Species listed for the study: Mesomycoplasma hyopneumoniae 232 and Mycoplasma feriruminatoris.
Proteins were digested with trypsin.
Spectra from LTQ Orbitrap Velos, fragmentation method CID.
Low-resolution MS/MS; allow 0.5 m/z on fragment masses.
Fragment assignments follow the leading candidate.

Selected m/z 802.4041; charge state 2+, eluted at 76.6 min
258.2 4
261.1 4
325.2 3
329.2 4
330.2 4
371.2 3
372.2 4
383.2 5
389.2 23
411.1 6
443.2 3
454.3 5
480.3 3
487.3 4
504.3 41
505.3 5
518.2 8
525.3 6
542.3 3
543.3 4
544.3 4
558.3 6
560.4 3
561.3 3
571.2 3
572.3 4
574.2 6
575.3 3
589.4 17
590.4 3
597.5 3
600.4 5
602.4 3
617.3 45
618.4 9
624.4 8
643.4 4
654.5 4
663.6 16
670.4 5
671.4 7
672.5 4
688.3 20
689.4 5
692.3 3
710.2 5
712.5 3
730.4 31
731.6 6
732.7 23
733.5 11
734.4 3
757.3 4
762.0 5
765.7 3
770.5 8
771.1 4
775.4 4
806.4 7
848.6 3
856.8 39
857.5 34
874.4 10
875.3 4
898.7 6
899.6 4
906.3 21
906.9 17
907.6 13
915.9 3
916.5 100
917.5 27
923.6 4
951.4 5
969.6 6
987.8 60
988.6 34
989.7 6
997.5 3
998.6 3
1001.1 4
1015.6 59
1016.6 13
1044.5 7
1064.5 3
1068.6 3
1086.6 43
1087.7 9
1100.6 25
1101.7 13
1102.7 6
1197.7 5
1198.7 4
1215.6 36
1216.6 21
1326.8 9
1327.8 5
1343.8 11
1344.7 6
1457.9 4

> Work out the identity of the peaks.
504.3 y4, 617.3 y5 +I, 730.4 y6 +L, 916.5 y8 +DA, 1015.6 y9 +V, 1086.6 y10 +A, 1215.6 y11 +E, 1343.8 y12 +Q, 261.1 b2 +M(+15.99)L, 518.2 b4 +QE, 589.4 b5 +A, 688.3 b6 +V, 874.4 b8 +DA, 1100.6 b10 +LI, 1457.9 b13 +DNQ, 258.2 y2-NH3, 487.3 y4-NH3, 600.4 y5-NH3, 712.5 y6-H2O, 997.5 y9-H2O, 998.6 y9-NH3, 1068.6 y10-H2O, 1326.8 y12-NH3, 663.6 y12-H2O(2+), 372.2 b3-NH3, 571.2 b5-H2O, 572.3 b5-NH3, 670.4 b6-H2O, 671.4 b6-NH3, 775.4 a7, 389.2 y3 or b3, 505.3 y4 13C, 590.4 b5 13C, 618.4 y5 13C, 689.4 b6 13C, 731.6 y6 13C, 875.3 b8 13C, 917.5 y8 13C, 1016.6 y9 13C, 1087.7 y10 13C, 1101.7 b10 13C, 1216.6 y11 13C, 1327.8 y12-NH3 13C, 1344.7 y12 13C

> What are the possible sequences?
{"M(+15.99)LQEAVDALIDNQK": "99%"}